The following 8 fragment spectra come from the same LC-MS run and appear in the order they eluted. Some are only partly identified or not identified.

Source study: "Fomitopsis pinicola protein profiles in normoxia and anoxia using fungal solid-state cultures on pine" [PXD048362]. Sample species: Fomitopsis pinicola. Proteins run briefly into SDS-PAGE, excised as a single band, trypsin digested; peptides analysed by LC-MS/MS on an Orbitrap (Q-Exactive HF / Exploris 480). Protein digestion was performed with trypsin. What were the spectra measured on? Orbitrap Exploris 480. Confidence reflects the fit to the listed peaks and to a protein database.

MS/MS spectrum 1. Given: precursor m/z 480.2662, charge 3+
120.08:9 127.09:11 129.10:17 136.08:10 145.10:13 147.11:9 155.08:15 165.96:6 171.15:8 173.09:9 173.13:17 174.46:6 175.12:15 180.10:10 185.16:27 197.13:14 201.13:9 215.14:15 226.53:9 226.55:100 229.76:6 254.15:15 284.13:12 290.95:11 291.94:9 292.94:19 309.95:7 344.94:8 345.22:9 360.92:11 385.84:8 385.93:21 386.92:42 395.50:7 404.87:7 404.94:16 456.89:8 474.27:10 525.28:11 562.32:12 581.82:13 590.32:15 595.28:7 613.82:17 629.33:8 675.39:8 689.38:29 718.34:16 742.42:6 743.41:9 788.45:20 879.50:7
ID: VILM(ox)SHLGRPDGK
Estimated confidence: highly likely
Other candidates: none in contention
Labelled peaks: y_1-H2O (129.10) | y_1 (147.11) | a_2 (185.16) | precursor-H2O+++ (474.27) | y_11-CH4SO++ (581.82) | y_11++ (613.82) | y_6 (629.33) | y_7 (742.42)

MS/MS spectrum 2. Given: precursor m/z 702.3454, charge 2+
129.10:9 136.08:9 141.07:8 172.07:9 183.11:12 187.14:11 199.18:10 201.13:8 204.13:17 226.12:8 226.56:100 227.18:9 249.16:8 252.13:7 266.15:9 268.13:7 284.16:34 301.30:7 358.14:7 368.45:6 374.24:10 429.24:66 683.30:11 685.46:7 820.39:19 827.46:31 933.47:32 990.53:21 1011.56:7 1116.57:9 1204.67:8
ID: GENGILADEMGLGK
Estimated confidence: highly likely
Other candidates: none in contention
Labelled peaks: y_1-H2O (129.10) | y_2 (204.13) | b_4 (358.14) | y_4 (374.24) | y_8 (820.39) | y_9 (933.47)

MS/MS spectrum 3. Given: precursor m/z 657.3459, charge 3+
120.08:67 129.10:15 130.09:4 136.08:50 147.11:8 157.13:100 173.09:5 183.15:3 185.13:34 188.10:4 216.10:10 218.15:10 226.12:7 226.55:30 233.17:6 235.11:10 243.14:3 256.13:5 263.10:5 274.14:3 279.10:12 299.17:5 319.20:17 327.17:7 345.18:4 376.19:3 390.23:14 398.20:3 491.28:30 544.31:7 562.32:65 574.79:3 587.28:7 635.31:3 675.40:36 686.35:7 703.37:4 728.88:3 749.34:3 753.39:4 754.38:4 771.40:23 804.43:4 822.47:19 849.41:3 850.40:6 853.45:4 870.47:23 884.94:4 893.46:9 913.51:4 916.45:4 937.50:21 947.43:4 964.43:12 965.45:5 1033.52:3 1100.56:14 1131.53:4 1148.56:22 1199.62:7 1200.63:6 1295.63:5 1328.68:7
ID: AINTNKEVYDFLATATAK
Estimated confidence: almost certain
Other candidates: none in contention
Labelled peaks: imm(F) (120.08) | y_1-H2O (129.10) | y_1-NH3 (130.09) | imm(Y) (136.08) | y_1 (147.11) | a_2 (157.13) | int. AT (173.09) | b_2 (185.13) | int. NT-CO (188.10) | int. NT (216.10) | y_2 (218.15) | int. DF-CO (235.11) | int. NK (243.14) | int. TAT-H2O (256.13) | int. DF (263.10) | int. TAT (274.14) | int. YD (279.10) | b_3 (299.17) | y_3 (319.20) | int. ATAT (345.18) | int. DFL (376.19) | y_4 (390.23) | y_5 (491.28) | y_6-H2O (544.31) | y_6 (562.32) | b_10++ (574.79) | y_7 (675.40) | y_13++ (728.88) | b_7-H2O (753.39) | b_7 (771.40) | y_8 (822.47) | b_8-NH3 (853.45) | b_8 (870.47) | y_16-NH3++ (884.94) | y_16++ (893.46) | y_9 (937.50) | b_9 (1033.52) | y_10 (1100.56) | b_10-NH3 (1131.53) | b_10 (1148.56) | b_11 (1295.63) | y_12 (1328.68)

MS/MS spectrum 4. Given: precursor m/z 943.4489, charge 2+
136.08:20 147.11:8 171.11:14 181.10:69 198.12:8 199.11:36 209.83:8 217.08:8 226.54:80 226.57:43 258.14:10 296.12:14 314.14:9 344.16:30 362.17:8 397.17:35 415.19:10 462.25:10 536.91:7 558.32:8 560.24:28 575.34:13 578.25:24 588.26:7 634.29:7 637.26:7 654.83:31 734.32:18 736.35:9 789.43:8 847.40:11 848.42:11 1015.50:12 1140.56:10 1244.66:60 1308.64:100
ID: TDPTYPAGFM(ox)DVISVEK
Estimated confidence: almost certain
Other candidates: none in contention
Labelled peaks: imm(Y) (136.08) | y_1 (147.11) | int. PT-CO (171.11) | int. PT-H2O (181.10) | int. PT (199.11) | b_2 (217.08) | y_2-H2O (258.14) | b_3-H2O (296.12) | b_3 (314.14) | int. PTY-H2O (344.16) | int. PTY (362.17) | b_4-H2O (397.17) | b_4 (415.19) | y_4 (462.25) | y_5-NH3 (558.32) | b_5-H2O (560.24) | y_5 (575.34) | b_5 (578.25) | y_12++ (654.83) | y_13++ (736.35) | y_7 (789.43) | y_10 (1140.56) | y_12-CH4SO (1244.66) | y_12 (1308.64)

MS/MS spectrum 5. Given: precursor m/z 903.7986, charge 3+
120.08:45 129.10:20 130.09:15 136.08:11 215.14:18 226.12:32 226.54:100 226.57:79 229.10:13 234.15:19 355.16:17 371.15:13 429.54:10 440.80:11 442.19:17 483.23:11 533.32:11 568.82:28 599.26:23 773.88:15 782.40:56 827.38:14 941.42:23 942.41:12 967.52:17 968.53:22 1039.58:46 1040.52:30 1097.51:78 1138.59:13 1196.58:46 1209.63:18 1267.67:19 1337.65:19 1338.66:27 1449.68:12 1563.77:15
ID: KVVISAPSADAPMFVVGVNLDSYDSK
Estimated confidence: highly likely
Other candidates: none in contention
Labelled peaks: imm(F) (120.08) | y_1-H2O (129.10) | y_1-NH3 (130.09) | imm(Y) (136.08) | y_2 (234.15) | int. ADAP (355.16) | int. PSAD (371.15) | int. PSADA (442.19) | b_12++ (568.82) | y_5 (599.26) | y_7 (827.38) | y_8 (941.42) | b_11 (1039.58) | y_10 (1097.51) | y_11 (1196.58) | b_13 (1267.67)

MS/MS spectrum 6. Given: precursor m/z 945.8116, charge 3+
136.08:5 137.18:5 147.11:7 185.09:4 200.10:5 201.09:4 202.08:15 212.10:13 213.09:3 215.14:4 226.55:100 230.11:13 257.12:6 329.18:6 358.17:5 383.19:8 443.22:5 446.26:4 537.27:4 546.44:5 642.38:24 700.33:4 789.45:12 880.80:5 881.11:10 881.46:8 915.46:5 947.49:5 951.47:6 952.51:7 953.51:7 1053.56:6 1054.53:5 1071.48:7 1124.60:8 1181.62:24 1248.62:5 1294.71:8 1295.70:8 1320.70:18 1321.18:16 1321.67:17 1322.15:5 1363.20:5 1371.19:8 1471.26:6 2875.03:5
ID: QTNVQEGEAGGITQQIGATYFPVDAIK
Estimated confidence: almost certain
Other candidates: none in contention
Labelled peaks: imm(Y) (136.08) | y_1 (147.11) | b_2-H2O (212.10) | b_2-NH3 (213.09) | b_2 (230.11) | int. GGIT (329.18) | int. TQQ (358.17) | int. PVDA (383.19) | b_4 (443.22) | y_4 (446.26) | y_6 (642.38) | b_6 (700.33) | y_7 (789.45) | y_8 (952.51) | y_8 isotope (953.51) | y_9 (1053.56) | b_11 (1071.48) | y_10 (1124.60) | y_11 (1181.62) | y_12 (1294.71) | y_12 isotope (1295.70)

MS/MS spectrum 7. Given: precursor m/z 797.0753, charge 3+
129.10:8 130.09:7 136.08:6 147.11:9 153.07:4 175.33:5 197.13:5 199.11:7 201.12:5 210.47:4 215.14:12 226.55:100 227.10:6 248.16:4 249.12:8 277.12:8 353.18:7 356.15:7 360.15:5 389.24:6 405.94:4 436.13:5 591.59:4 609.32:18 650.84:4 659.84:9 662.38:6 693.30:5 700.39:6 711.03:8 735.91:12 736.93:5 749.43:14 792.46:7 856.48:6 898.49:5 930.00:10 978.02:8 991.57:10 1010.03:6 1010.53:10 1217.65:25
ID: ELQC(cam)M(ox)QLALALRDEVVDLEK
Estimated confidence: highly likely
Other candidates: none in contention
Labelled peaks: y_1-H2O (129.10) | y_1-NH3 (130.09) | y_1 (147.11) | a_2 (215.14) | b_3-H2O (353.18) | y_3 (389.24) | int. QC(cam)M(ox) (436.13) | y_12++ (700.39) | y_13++ (735.91) | y_14++ (792.46) | y_15++ (856.48) | y_16++ (930.00) | y_17++ (1010.03) | y_17++ isotope (1010.53)

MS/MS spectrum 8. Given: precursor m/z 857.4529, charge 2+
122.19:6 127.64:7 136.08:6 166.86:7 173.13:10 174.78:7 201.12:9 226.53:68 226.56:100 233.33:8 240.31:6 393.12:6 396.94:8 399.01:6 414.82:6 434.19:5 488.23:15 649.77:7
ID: SLATSIYYLLTPDEK
Estimated confidence: about even
Other candidates: none in contention
Labelled peaks: imm(Y) (136.08) | a_2 (173.13) | b_2 (201.12) | y_4 (488.23)